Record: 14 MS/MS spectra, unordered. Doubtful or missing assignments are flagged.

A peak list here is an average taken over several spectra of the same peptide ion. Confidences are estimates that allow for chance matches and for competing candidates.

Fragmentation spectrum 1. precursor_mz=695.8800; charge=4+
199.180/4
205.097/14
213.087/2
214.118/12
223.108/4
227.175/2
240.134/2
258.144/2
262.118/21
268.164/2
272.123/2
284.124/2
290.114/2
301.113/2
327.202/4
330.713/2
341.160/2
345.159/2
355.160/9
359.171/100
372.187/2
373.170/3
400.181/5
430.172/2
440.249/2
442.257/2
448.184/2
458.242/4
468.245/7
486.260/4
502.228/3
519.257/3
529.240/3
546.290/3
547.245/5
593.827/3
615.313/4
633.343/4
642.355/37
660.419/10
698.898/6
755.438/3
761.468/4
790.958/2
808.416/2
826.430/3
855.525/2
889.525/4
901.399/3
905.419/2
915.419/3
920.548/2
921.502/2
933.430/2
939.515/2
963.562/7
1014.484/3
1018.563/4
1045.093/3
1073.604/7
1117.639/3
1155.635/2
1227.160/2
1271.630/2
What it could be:
1. N[Deamidated]VLGSYGYSEIRLPIVEQTPLFKR (0.90)
Molecular formula: C128H202N32O37; From protein: Histidine--tRNA ligase (hisS, P60906); Protein positions: 31-54
Labelled peaks: 660.419 [y5] | 330.713 [y5^2+] | 761.468 [y6] | 889.525 [y7] | 1018.563 [y8] | 1117.639 [y9] | 855.525 [y14^2+] | 963.562 [y16^2+] | 1045.093 [y17^2+] | 1073.604 [y18^2+] | 1227.160 [y21^2+] | 642.355 [y22^4+]

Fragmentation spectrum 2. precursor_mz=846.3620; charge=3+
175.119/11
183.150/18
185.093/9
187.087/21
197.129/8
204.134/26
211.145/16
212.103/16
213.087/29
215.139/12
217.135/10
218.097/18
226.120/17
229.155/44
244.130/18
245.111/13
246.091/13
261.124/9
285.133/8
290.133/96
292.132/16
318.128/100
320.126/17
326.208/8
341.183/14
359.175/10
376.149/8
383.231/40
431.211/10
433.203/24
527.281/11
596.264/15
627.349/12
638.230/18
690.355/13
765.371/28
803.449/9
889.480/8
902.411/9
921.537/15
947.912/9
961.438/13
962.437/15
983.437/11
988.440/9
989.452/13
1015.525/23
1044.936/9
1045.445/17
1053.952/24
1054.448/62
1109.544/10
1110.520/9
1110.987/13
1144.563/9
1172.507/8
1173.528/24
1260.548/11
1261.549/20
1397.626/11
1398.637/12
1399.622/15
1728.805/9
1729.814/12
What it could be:
1. MWLPDYFDAHSN[Deamidated]ASSFAYNDGK (0.90)
Molecular formula: C115H153N27O37S
Labelled peaks: 204.134 [y2] | 433.203 [y4] | 596.264 [y5] | 988.440 [y9] | 1261.549 [y12] | 1398.637 [y13] | 947.912 [y17^2+] | 1053.952 [y19^2+] | 1110.520 [y20^2+] | 318.128 [b2] | 431.211 [b3] | 1044.936 [y19-18^2+] | 1045.445 [y19-17^2+] | 962.437 [b17-18^2+] | 290.133 [a2] | 376.149 [internal-PDY] | 1399.622 [y13 M+1]

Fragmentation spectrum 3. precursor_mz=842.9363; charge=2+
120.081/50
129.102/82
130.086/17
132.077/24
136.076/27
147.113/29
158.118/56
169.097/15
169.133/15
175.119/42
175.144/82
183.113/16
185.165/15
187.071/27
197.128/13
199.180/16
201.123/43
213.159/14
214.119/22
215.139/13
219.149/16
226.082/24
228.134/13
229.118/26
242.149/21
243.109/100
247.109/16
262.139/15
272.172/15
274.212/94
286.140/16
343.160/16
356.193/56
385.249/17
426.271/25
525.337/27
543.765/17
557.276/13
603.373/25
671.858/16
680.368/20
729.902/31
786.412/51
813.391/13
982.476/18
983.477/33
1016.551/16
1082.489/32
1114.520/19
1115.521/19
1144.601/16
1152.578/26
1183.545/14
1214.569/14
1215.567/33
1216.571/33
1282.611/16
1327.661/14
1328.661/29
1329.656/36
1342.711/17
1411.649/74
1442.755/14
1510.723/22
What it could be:
1. NIN[Deamidated]PTQTAAWQALQK (0.55)
2. N[Deamidated]INPTQTAAWQALQK (0.35)
From protein: Glucose-6-phosphate isomerase (pgi, P0A6T1); Protein positions: 3-17
Labelled peaks (first sequence): 147.113 [y1] | 1016.551 [y9] | 1144.601 [y10] | 1342.711 [y12] | 671.858 [y12^2+] | 228.134 [b2] | 343.160 [b3] | 129.102 [y1-18] | 130.086 [y1-17]

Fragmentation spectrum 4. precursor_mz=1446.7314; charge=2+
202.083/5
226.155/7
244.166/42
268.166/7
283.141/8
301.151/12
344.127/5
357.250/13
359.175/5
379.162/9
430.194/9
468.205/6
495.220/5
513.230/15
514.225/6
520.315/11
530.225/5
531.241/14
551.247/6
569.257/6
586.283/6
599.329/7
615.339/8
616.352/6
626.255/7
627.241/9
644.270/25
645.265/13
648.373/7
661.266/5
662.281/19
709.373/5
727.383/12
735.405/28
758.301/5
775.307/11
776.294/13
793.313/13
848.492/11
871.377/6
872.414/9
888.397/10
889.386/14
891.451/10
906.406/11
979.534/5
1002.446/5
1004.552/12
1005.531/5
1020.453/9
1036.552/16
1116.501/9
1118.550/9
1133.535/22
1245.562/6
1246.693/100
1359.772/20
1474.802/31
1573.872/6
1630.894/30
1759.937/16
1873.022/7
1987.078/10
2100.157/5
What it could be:
1. NSVETMMVNLEGVEIPLGMISQYLPK (0.99)
Molecular formula: C127H210N30O40S3
Labelled peaks: 244.166 [y2] | 357.250 [y3] | 520.315 [y4] | 648.373 [y5] | 735.405 [y6] | 848.492 [y7] | 979.534 [y8] | 1036.552 [y9] | 1246.693 [y11] | 1359.772 [y12] | 2100.157 [y19] | 202.083 [b2] | 301.151 [b3] | 430.194 [b4] | 531.241 [b5] | 662.281 [b6] | 226.155 [y2-18] | 283.141 [b3-18] | 513.230 [b5-18] | 644.270 [b6-18] | 775.307 [b7-18] | 776.294 [b7-17] | 268.166 [internal-PLG] | 379.162 [internal-SQY] | 599.329 [internal-PLGMIS] | 514.225 [b5-18 M+1] | 645.265 [b6-18 M+1]

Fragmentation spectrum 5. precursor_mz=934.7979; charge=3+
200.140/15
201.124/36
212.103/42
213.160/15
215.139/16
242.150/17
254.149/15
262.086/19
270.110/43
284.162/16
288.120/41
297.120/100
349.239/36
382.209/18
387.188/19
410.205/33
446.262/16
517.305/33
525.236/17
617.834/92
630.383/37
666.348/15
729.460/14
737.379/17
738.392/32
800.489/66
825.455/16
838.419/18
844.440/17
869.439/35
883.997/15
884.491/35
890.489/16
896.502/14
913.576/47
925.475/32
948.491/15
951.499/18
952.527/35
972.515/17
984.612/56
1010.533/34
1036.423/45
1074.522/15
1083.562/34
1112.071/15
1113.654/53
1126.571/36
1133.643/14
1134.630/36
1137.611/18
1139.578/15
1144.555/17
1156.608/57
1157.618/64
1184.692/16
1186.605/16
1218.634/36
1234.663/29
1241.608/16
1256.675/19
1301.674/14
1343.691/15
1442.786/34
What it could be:
1. N[Deamidated]TAVGDEGGYAPNLGSNAEALAVIAEAVK (0.90)
Molecular formula: C120H192N32O45; From protein: Enolase (eno, P0A6P9); Protein positions: 203-231
Labelled peaks: 446.262 [y4] | 517.305 [y5] | 630.383 [y6] | 729.460 [y7] | 800.489 [y8] | 913.576 [y9] | 984.612 [y10] | 1113.654 [y11] | 1184.692 [y12] | 1442.786 [y15] | 883.997 [y18^2+] | 288.120 [b3] | 387.188 [b4] | 1036.423 [b11] | 270.110 [b3-18] | 382.209 [internal-PNLG]

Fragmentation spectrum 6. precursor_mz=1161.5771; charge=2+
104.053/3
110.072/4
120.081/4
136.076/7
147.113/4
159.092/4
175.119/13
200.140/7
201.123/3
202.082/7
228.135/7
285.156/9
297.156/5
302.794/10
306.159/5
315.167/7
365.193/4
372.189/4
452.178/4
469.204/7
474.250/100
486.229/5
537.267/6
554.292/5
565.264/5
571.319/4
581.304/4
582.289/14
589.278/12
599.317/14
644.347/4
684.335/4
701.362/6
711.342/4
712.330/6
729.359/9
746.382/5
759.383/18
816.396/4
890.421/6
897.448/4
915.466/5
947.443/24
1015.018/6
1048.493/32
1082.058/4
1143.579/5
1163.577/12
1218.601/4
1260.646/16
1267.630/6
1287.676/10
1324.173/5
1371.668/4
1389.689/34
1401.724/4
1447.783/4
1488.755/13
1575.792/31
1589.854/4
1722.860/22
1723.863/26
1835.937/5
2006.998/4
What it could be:
1. NSLGN[Deamidated]LFSVEVLTGMGIDPAMR (0.99)
Molecular formula: C100H164N26O33S2; From protein: Ribosomal RNA small subunit methyltransferase A (rsmA, P06992); Protein positions: 227-248
Labelled peaks: 175.119 [y1] | 306.159 [y2] | 474.250 [y4] | 589.278 [y5] | 759.383 [y7] | 890.421 [y8] | 947.443 [y9] | 1048.493 [y10] | 1260.646 [y12] | 1389.689 [y13] | 1488.755 [y14] | 1575.792 [y15] | 1722.860 [y16] | 1835.937 [y17] | 202.082 [b2] | 315.167 [b3] | 372.189 [b4] | 1371.668 [y13-18] | 297.156 [b3-18] | 469.204 [b5-18] | 582.289 [b6-18] | 729.359 [b7-18] | 816.396 [b8-18] | 915.466 [b9-18] | 1143.579 [b11-18] | 201.123 [internal-SL] | 104.053 [imm(M)] | 120.081 [imm(F)] | 1723.863 [y16 M+1]

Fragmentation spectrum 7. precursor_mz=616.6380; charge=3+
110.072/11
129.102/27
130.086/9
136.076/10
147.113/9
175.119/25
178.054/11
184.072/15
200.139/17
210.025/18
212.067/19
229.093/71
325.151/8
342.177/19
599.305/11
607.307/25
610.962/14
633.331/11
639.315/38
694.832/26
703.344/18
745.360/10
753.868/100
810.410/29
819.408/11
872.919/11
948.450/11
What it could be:
1. NNITQGSGKEWSKQDR (0.99)
Molecular formula: C76H122N26O28
Labelled peaks: 175.119 [y1] | 633.331 [y5] | 819.408 [y6] | 948.450 [y7] | 639.315 [y11^2+] | 703.344 [y12^2+] | 753.868 [y13^2+] | 810.410 [y14^2+] | 229.093 [b2] | 342.177 [b3] | 694.832 [y12-17^2+] | 745.360 [y13-17^2+] | 212.067 [b2-17] | 325.151 [b3-17] | 610.962 [p-17^3+]

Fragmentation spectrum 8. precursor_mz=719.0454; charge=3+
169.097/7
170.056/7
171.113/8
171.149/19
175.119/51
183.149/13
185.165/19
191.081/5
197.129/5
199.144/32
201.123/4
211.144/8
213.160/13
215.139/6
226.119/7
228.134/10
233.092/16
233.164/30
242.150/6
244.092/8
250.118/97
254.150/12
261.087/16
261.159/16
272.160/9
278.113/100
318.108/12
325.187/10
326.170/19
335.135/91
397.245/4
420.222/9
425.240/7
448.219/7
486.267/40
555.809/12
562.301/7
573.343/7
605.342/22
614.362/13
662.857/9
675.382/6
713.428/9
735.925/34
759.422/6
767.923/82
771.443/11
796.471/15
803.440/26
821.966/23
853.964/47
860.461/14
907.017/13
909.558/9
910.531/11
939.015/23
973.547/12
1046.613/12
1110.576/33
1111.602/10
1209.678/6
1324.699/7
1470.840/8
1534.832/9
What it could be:
1. N[Deamidated]YGITAPIDVHLM[Oxidation]VKPVDR (0.99)
Molecular formula: C96H155N25O29S; From protein: Ribulose-phosphate 3-epimerase (rpe, P0AG07); Protein positions: 58-76
Labelled peaks: 175.119 [y1] | 486.267 [y4] | 614.362 [y5] | 713.428 [y6] | 860.461 [y7] | 973.547 [y8] | 555.809 [y9^2+] | 1209.678 [y10] | 605.342 [y10^2+] | 1324.699 [y11] | 662.857 [y11^2+] | 1534.832 [y13] | 767.923 [y13^2+] | 803.440 [y14^2+] | 853.964 [y15^2+] | 939.015 [y17^2+] | 796.471 [y7-64] | 909.558 [y8-64] | 1046.613 [y9-64] | 573.343 [y10-64^2+] | 1470.840 [y13-64] | 735.925 [y13-64^2+] | 771.443 [y14-64^2+] | 821.966 [y15-64^2+] | 907.017 [y17-64^2+] | 261.087 [b2-18] | 318.108 [b3-18] | 254.150 [internal-GIT-18] | 272.160 [internal-GIT] | 326.170 [internal-PID] | 425.240 [internal-PIDV] | 562.301 [internal-PIDVH] | 675.382 [internal-PIDVHL]

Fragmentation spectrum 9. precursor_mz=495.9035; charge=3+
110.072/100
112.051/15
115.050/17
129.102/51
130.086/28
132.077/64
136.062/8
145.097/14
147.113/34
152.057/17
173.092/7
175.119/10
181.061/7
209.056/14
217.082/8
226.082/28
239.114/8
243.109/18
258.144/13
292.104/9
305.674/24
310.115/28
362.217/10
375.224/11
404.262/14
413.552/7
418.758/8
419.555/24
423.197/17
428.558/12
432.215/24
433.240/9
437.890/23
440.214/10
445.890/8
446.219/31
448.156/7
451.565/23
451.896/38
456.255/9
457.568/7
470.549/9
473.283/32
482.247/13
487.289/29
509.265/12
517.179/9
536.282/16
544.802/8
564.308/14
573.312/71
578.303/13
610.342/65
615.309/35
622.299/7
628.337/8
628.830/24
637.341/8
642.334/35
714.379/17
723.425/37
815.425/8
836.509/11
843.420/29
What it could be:
1. NQGDHLLHS[Phospho]TRK (0.95)
Molecular formula: C58H97N22O22P; From protein: Chaperone protein DnaK (dnaK, P0A6Y8); Protein positions: 537-548
Labelled peaks: 147.113 [y1] | 404.262 [y3] | 536.282 [y8^2+] | 622.299 [y10^2+] | 243.109 [b2] | 129.102 [y1-18] | 130.086 [y1-17] | 473.283 [y4-98] | 610.342 [y5-98] | 305.674 [y5-98^2+] | 723.425 [y6-98] | 362.217 [y6-98^2+] | 836.509 [y7-98] | 418.758 [y7-98^2+] | 487.289 [y8-98^2+] | 544.802 [y9-98^2+] | 573.312 [y10-98^2+] | 637.341 [y11-98^2+] | 226.082 [b2-17] | 310.115 [internal-GDH] | 423.197 [internal-GDHL] | 110.072 [imm(H)]

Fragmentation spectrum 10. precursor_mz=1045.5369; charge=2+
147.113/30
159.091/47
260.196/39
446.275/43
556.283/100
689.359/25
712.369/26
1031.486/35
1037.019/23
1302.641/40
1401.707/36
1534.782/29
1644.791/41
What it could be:
1. NGRIDGVFGDTAVVNEWLK (0.90)
Molecular formula: C93H144N26O29; From protein: ABC transporter arginine-binding protein 1 (artJ, P30860); Protein positions: 165-183
Labelled peaks: 147.113 [y1] | 260.196 [y2] | 446.275 [y3] | 689.359 [y5] | 1534.782 [y14] | 556.283 [b5] | 712.369 [b7] | 1031.486 [b10] | 1302.641 [b13] | 1401.707 [b14] | 1644.791 [b16] | 1037.019 [p-17^2+] | 159.091 [imm(W)]

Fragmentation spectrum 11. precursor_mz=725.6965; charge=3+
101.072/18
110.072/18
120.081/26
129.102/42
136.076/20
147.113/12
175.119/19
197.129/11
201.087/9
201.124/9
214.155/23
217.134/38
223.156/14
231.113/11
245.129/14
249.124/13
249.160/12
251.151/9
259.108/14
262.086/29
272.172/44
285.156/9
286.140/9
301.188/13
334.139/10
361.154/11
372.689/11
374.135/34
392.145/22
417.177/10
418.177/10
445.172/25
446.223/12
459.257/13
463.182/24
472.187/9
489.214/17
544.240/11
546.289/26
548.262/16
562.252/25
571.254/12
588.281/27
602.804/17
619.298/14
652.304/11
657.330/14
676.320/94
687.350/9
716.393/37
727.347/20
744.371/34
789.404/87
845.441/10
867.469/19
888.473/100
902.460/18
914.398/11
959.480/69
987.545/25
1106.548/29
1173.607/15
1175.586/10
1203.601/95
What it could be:
1. NM[Oxidation]VGAVVGVQ[Deamidated]PFGGEGLSGTGPK (0.99)
Molecular formula: C94H151N25O32S; From protein: Bifunctional protein PutA (putA, P09546); Protein positions: 1077-1099
Labelled peaks: 147.113 [y1] | 301.188 [y3] | 459.257 [y5] | 546.289 [y6] | 716.393 [y8] | 845.441 [y9] | 902.460 [y10] | 959.480 [y11] | 1106.548 [y12] | 1203.601 [y13] | 262.086 [b2] | 361.154 [b3] | 418.177 [b4] | 489.214 [b5] | 588.281 [b6] | 687.350 [b7] | 744.371 [b8] | 129.102 [y1-18] | 472.187 [b5-17] | 571.254 [b6-17] | 727.347 [b8-17] | 286.140 [internal-GVQ[Deamidated]] | 120.081 [imm(F)]

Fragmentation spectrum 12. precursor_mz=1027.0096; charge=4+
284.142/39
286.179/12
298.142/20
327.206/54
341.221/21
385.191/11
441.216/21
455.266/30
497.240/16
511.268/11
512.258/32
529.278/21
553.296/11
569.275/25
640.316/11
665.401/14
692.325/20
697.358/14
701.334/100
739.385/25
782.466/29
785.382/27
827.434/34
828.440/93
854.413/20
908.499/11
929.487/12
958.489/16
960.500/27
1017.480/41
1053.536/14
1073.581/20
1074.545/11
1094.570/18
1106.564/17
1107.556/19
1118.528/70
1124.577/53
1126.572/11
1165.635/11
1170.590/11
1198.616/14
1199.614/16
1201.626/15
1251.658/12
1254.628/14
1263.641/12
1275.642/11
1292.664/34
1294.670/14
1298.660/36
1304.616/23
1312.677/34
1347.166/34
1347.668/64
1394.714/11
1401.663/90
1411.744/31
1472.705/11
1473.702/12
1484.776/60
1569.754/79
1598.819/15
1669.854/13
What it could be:
1. NVLQPIGWDAFGLPAEGAAVKNN[Deamidated]TAPAPWTYDNIAYMK (0.50)
2. NVLQPIGWDAFGLPAEGAAVKN[Deamidated]NTAPAPWTYDNIAYMK (0.50)
From protein: Leucine--tRNA ligase (leuS, P07813); Protein positions: 72-109
Labelled peaks (first sequence): 441.216 [y3] | 512.258 [y4] | 739.385 [y6] | 854.413 [y7] | 1017.480 [y8] | 1118.528 [y9] | 1304.616 [y10] | 1401.663 [y11] | 701.334 [y11^2+] | 1472.705 [y12] | 1569.754 [y13] | 785.382 [y13^2+] | 1170.590 [y21^2+] | 1347.668 [y25^2+] | 327.206 [b3] | 455.266 [b4] | 665.401 [b6] | 908.499 [b8] | 1094.570 [b10] | 1298.660 [b12] | 1411.744 [b13] | 692.325 [y11-18^2+] | 1394.714 [b13-17] | 284.142 [internal-PW] | 298.142 [internal-PAE] | 341.221 [internal-VLQ] | 385.191 [internal-PWT] | 497.240 [internal-PAEGAA] | 569.275 [internal-PIGWD] | 640.316 [internal-PIGWDA] | 1473.702 [y12 M+1]

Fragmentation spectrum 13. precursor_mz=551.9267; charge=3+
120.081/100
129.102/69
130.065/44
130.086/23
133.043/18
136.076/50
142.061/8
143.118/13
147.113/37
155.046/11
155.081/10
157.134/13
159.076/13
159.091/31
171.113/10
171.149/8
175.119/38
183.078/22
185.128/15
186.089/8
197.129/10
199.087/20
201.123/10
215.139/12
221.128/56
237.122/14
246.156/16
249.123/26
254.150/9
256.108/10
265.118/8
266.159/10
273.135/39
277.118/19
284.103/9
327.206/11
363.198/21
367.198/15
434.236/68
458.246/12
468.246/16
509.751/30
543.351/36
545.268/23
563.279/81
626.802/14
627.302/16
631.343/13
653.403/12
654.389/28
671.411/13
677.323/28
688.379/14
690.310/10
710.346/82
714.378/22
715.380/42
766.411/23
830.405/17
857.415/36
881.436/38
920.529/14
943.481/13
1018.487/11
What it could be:
1. NWTYAHN[Deamidated]GQLTGYK (0.99)
Molecular formula: C75H104N20O23; From protein: Putative glutamine amidotransferase YafJ (yafJ, Q47147); Protein positions: 102-115
Labelled peaks: 147.113 [y1] | 367.198 [y3] | 468.246 [y4] | 766.411 [y7] | 881.436 [y8] | 1018.487 [y9] | 509.751 [y9^2+] | 545.268 [y10^2+] | 626.802 [y11^2+] | 677.323 [y12^2+] | 129.102 [y1-18] | 130.086 [y1-17] | 284.103 [b2-17] | 273.135 [a2] | 136.076 [imm(Y)] | 159.091 [imm(W)] | 627.302 [y11^2+ M+1]

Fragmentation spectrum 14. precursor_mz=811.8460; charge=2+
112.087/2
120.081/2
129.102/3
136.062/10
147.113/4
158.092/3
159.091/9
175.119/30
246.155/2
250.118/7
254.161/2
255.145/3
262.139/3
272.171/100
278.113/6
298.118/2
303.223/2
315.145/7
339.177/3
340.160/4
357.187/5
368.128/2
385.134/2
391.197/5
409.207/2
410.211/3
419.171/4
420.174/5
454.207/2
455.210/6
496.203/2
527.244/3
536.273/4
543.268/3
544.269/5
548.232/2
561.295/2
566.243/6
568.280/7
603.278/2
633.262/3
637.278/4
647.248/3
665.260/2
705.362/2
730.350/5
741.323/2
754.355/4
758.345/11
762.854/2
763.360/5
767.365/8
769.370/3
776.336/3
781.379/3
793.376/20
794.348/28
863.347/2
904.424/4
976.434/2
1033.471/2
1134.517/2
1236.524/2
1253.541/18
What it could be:
1. NYLTEHPEAT[Phospho]DPR (0.99)
Molecular formula: C66H100N19O27P; From protein: D-tagatose-1,6-bisphosphate aldolase subunit GatY (gatY, P0C8J6); Protein positions: 245-257
Labelled peaks: 175.119 [y1] | 272.171 [y2] | 278.113 [b2] | 391.197 [b3] | 758.345 [b6] | 158.092 [y1-17] | 254.161 [y2-18] | 255.145 [y2-17] | 767.365 [y7-98] | 904.424 [y8-98] | 1033.471 [y9-98] | 1134.517 [y10-98] | 603.278 [b5-18] | 741.323 [b6-17] | 1253.541 [b11-98] | 250.118 [a2] | 730.350 [a6] | 762.854 [p-98^2+] | 112.087 [imm(R-17)]

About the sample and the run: The biological source of the sample is Escherichia coli. Fragmented by HCD.